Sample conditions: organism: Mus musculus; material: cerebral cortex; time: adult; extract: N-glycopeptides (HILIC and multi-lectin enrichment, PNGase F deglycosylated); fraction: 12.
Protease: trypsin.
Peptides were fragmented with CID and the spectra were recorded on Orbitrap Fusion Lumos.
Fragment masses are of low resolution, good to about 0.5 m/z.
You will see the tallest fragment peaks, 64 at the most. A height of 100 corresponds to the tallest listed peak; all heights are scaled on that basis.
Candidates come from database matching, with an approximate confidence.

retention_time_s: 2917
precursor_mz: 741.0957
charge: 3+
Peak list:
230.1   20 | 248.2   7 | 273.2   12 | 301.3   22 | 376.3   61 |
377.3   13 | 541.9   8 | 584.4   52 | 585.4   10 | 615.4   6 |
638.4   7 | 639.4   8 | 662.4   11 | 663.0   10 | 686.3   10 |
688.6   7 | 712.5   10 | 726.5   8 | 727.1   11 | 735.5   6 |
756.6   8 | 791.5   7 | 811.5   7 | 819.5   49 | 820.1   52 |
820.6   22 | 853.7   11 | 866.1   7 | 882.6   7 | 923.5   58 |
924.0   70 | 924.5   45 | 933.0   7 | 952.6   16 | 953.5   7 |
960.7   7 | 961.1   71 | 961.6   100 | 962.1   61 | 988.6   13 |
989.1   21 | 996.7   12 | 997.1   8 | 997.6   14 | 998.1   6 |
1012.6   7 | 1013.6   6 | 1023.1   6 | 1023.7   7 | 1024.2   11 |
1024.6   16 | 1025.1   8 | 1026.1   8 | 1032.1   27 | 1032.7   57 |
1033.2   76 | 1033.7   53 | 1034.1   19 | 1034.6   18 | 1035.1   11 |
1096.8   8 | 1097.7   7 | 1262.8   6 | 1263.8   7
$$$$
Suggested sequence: [TMT6plex]-APADNTVNIK[TMT6plex]TFDK[TMT6plex] (prob. 0.99)
Modifications: a TMT 6/10/11-plex tag on the N-terminus, a TMT 6/10/11-plex tag on K10 and a TMT 6/10/11-plex tag on K14; Chemical formula: C91[13C]12H168N21[15N]3O29; Matched intensity: 29%; Measured neutral mass: 2220.265 Da; Termini: one end was not made by the enzyme; Order not shown by the fragments: P2-D4, N5-V7, K10-T11
Ion assignments:
| m/z | ion |
|---|---|
| 273.2 | a1 |
| 301.3 | b1 |
| 376.3 | y1 |
| 377.3 | y1+i |
| 584.4 | b4 |
| 585.4 | b4+i |
| 638.4 | y3 |
| 662.4 | y7^2 |
| 819.5 | y10^2 |
| 866.1 | b12^2 |
| 923.5 | b13^2 |
| 961.1 | y13^2 |
| 1012.6 | b8 |
| 1096.8 | y5 |